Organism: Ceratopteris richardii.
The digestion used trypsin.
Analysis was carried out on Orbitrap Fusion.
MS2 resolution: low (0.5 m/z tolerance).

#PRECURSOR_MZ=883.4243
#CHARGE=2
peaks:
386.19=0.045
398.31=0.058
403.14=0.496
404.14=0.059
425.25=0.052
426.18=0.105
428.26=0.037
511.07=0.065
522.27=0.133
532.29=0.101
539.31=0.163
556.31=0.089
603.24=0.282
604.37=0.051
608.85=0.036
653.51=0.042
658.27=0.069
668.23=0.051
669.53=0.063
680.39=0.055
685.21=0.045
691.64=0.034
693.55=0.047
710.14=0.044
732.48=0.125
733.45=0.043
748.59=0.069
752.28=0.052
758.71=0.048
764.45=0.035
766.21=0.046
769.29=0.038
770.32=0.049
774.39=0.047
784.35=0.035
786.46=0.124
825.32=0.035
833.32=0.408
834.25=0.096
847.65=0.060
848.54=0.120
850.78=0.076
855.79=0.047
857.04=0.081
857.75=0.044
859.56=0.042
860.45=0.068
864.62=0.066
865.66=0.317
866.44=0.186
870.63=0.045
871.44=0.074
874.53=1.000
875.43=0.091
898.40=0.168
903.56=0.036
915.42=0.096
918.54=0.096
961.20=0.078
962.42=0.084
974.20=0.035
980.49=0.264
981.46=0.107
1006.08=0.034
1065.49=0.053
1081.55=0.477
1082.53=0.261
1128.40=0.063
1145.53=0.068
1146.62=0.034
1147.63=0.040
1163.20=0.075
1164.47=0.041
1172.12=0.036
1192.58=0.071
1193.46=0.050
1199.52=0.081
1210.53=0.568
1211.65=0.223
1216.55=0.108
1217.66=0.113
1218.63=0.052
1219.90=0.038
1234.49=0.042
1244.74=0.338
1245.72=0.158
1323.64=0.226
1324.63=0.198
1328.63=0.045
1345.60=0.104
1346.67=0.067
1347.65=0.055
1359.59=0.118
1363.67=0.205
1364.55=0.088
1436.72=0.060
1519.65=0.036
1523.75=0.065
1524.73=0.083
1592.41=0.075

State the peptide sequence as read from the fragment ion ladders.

Precursor m/z 883.4243 at 2+ works out to 1764.834 Da neutral mass.

y ladder, starting at 19.018 for water plus a proton, read from the C-terminus:
y? 403.14: +384.12 = a gap (residues unknown)
y? 532.29: +129.15 = E
y? 603.24: +70.95 = A
y? 732.48: +129.24 = E
y? 833.32: +100.84 = T
y? 980.49: +147.17 = F
y? 1081.55: +101.06 = T
y? 1210.53: +128.98 = E
y? 1323.64: +113.11 = L/I
y? 1436.72: +113.08 = L/I
y? 1523.75: +87.03 = S
Step from the final y ion to the whole peptide (MH+): 242.09 = a gap that fits E + L/I, or K/Q + N (order open)

b series read N-terminus first; origin at a proton (1.007):
b? 556.31: +555.30 = a gap (residues unknown)
b? 786.46: +230.15 = a gap that fits D + D, or E + T, or M + V (order open)
b? 1363.67: +577.21 = a gap (residues unknown)
Step from the final b ion to the whole peptide (MH+ - H2O): 384.16 = a gap (residues unknown)

Partial sequence: (242.09 Da)SLLETFTEAE(384.12 Da). L is written for L/I.

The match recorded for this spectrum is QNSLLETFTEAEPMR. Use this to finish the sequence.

242.09 = QN (calculated 242.102)
384.12 = PMR (calculated 384.194)
Peptide mass: 1764.835 Da (calculated).

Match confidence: almost certain, 99%
Ions assigned: y3 403.14; y4 532.29; y5 603.24; y6 732.48; y7 833.32; y8 980.49; y9 1081.55; y10 1210.53; y11 1323.64; y12 1436.72; y13 1523.75; b5 556.31; b7 786.46; b12 1363.67; y3-NH3 386.19; y8-H2O 962.42; y10-H2O 1192.58; b4-H2O 425.25; b4-NH3 426.18; b5-NH3 539.31; b7-NH3 769.29; b8-H2O 915.42; b10-H2O 1145.53; b11-H2O 1216.55; b11-NH3 1217.66; b12-H2O 1345.60; p-H2O(2+) 874.53; y3 iso1 404.14; y5 iso1 604.37; y6 iso1 733.45; y7 iso1 834.25; y8 iso1 981.46; y9 iso1 1082.53; y10 iso1 1211.65; b11-NH3 iso1 1218.63; y11 iso1 1324.63; b12 iso1 1364.55